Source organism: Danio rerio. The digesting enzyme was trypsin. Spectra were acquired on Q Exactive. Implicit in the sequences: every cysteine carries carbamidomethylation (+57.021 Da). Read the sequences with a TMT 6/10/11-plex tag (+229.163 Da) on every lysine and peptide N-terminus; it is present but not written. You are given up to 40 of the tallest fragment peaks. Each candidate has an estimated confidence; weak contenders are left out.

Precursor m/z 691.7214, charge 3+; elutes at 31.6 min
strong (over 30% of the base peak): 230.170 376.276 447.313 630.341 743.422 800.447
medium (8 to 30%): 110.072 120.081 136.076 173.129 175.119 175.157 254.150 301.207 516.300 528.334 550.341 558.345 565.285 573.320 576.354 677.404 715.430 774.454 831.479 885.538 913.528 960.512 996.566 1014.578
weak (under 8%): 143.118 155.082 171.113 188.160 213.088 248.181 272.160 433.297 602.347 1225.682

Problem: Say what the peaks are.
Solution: 376.276 = y1 +K, 447.313 = y2 +A, 576.354 = y3 +E, 677.404 = y4 +T, 774.454 = y5 +P, 831.479 = y6 +G, 960.512 = y7 +E, 516.300 = b4, 573.320 = b5 +G, 630.341 = b6 +G, 743.422 = b7 +L, 800.447 = b8 +G, 913.528 = b9 +L, 1014.578 = b10 +T, 558.345 = y3-H2O, 996.566 = b10-H2O, 602.347 = a6, 715.430 = a7, 885.538 = a9, 143.118 = internal-GL-CO, 155.082 = internal-GP, 171.113 = internal-GL, 254.150 = internal-GLT-H2O, 272.160 = internal-GLT, 230.170 = whole tag

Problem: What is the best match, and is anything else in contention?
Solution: GAGTGGLGLTVEGPTEAK
Estimated confidence: confident

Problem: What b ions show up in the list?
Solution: b4, b5, b6, b7, b8, b9 and b10.

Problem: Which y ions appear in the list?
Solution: y1, y2, y3, y4, y5, y6 and y7.

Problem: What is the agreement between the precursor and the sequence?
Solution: Theoretical m/z = 691.7246, thus error = -4.6 ppm.

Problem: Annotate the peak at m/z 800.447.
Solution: That's b8 at m/z 800.447, in other words the first 8 residues (GAGTGGLG), charge 1+.